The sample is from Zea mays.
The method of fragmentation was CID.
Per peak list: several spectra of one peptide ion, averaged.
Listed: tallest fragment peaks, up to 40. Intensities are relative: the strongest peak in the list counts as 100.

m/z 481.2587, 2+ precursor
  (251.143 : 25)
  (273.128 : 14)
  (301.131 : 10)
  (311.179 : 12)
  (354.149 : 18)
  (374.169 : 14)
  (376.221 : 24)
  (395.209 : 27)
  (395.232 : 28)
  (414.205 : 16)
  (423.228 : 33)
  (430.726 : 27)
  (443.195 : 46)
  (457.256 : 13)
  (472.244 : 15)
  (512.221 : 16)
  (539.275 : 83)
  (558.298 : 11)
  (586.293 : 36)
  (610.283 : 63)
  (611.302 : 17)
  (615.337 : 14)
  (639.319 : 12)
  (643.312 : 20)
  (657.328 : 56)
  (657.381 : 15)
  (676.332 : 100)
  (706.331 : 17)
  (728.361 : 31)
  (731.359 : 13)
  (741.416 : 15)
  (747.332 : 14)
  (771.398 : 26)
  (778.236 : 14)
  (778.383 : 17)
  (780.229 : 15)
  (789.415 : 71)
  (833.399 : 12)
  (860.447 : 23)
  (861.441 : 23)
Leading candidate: TALHYAASK
Conf.: confident
PTMs: none | Elemental formula: C43H68N12O13 | Calculated mass: 960.5029 Da | Bonds covered: 7 of 8 | Order not shown by the fragments: S8-K9
Annotated peaks: 676.332 is y6, 539.275 is y5, 789.415 is y7, 657.328 is b6, 443.195 is internal HYAA, 586.293 is b5, 423.228 is b4, 728.361 is b7, 395.232 is a4, 395.209 is y7++, 430.726 is y8++, 771.398 is y7-H2O, 251.143 is internal LH, 376.221 is y4, 861.441 is y8 isotope, 860.447 is y8, 414.205 is internal LHY, 472.244 is precursor-H2O++, 639.319 is b6-H2O, 558.298 is a5